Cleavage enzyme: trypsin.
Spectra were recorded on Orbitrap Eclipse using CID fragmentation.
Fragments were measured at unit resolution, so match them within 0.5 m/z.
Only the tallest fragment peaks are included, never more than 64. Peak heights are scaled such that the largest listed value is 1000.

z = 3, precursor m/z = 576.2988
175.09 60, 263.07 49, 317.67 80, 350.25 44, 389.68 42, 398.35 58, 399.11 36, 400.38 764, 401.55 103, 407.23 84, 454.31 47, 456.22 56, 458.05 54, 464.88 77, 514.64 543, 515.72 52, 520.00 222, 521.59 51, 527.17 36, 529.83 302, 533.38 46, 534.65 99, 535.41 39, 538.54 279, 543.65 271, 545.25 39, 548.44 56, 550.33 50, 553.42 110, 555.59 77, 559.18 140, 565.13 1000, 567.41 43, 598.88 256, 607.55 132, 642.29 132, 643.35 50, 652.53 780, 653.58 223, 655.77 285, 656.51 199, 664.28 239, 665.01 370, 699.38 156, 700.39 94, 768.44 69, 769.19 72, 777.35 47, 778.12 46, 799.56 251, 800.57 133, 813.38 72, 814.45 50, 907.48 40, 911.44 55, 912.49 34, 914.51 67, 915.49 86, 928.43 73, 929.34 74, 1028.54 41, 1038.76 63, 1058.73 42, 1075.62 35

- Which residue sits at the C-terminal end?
  Arginine (R).

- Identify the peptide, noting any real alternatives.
  [TMTpro]-FTVFDNGQNPQR
Assignment confidence: 0.99

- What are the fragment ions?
  350.25  y6(2+)
400.38  y3
401.55  y3 isotope
407.23  y7(2+)
464.88  y8(2+)
514.64  b6(2+)
534.65  b7-H2O(2+)
538.54  y9(2+)
543.65  b7(2+)
553.42  b2
607.55  b8(2+)
642.29  y5
643.35  y5 isotope
652.53  b3
653.58  b3 isotope
664.28  b9(2+)
699.38  y6
799.56  b4
800.57  b4 isotope
813.38  y7
911.44  y8-NH3
912.49  y8-NH3 isotope
914.51  b5
928.43  y8
1028.54  b6
1075.62  y9

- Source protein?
  Tubby-related protein 1 (Tulp1, Q9Z273), residues 380 to 391.

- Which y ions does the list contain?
  y3, y5, y6, y7, y8 and y9.

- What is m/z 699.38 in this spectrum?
  What appears at m/z 699.38 is y6, namely the last 6 residues (GQNPQR), charge 1+.

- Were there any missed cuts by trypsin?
  Count: 0.